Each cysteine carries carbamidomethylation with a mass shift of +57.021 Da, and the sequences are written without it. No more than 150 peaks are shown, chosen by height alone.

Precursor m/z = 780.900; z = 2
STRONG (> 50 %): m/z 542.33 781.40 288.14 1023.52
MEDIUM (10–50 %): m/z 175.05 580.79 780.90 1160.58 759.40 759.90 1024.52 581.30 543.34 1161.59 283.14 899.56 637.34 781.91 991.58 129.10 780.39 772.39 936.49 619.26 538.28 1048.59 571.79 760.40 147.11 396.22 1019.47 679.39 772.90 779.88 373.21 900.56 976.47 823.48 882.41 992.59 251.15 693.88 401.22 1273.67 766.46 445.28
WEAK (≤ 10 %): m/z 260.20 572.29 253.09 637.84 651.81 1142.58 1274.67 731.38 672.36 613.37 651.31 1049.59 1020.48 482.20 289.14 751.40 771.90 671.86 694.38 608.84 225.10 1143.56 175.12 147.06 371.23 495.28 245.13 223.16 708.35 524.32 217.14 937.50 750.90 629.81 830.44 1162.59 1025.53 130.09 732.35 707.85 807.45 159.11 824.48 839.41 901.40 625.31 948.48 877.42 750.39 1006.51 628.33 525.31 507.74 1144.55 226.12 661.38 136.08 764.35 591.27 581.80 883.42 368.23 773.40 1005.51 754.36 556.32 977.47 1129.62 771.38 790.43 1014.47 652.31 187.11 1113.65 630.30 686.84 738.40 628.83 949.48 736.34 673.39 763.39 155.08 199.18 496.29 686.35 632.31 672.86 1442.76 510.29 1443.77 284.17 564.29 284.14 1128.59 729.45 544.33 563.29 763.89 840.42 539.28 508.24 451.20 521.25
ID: [Carbamyl]-MLLHSEQHPGQLK [almost certain]
Monoisotopic mass: 1559.7878 Da | Bonds covered: 11 of 12 | Protein match: Pyrroline-5-carboxylate reductase 1, mitochondrial (PYCR1, P32322) | Precursor neutral mass: 1559.785 Da
Marked peaks: y5 at 542.33; precursor++ 13C at 781.40; b2 at 288.14; y9 at 1023.52; b1 at 175.05; y10++ at 580.79; precursor++ at 780.90; y10 at 1160.58; y9 13C at 1024.52; y10++ 13C at 581.30; y5 13C at 543.34; y10 13C at 1161.59; int(PGQ) at 283.14; y11++ at 637.34; precursor++ 13C2 at 781.91; y1-H2O at 129.10; precursor-NH3++ at 772.39; y8 at 936.49; b4 at 538.28; y10-H2O++ at 571.79; y1 at 147.11; int(PGQL) at 396.22; b8 at 1019.47; y6 at 679.39; precursor-NH3++ 13C at 772.90; b7 at 882.41; int(LH) at 251.15; y12++ at 693.88; b3 at 401.22; y11 at 1273.67; y4 at 445.28; y2 at 260.20; y10-H2O++ 13C at 572.29; y11++ 13C at 637.84; b11++ 13C at 651.81; y10-H2O at 1142.58; y11 13C at 1274.67; b11++ at 651.31; b8 13C at 1020.48; int(HSEQ) at 482.20; b2 13C at 289.14; precursor-H2O++ at 771.90; y12++ 13C at 694.38; int(HS) at 225.10; y10-NH3 at 1143.56; a1 at 147.06; y3-NH3 at 371.23; int(LH-CO) at 223.16; b12++ 13C at 708.35; y8 13C at 937.50; y10 13C2 at 1162.59; y9 13C2 at 1025.53; y1-NH3 at 130.09; b12++ at 707.85; y7 at 807.45; b5 at 625.31; y9-NH3 at 1006.51; y11-H2O++ at 628.33; y10-NH3 13C at 1144.55; y10++ 13C2 at 581.80; b7 13C at 883.42; precursor-NH3++ 13C2 at 773.40; y9-H2O at 1005.51; b6 at 754.36; b11++ 13C2 at 652.31; y11-H2O++ 13C at 628.83; b6-H2O at 736.34; int(PG) at 155.08; a4 at 510.29; int(PGQ) 13C at 284.14; y5 13C2 at 544.33; b4 13C at 539.28

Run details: Species sampled: Homo sapiens. Sample conditions: run type: fraction series; strain: HEK293; material: cells; dose: 250 µg peptide; fraction: 05. For digestion, trypsin was used. Which fragmentation method? HCD.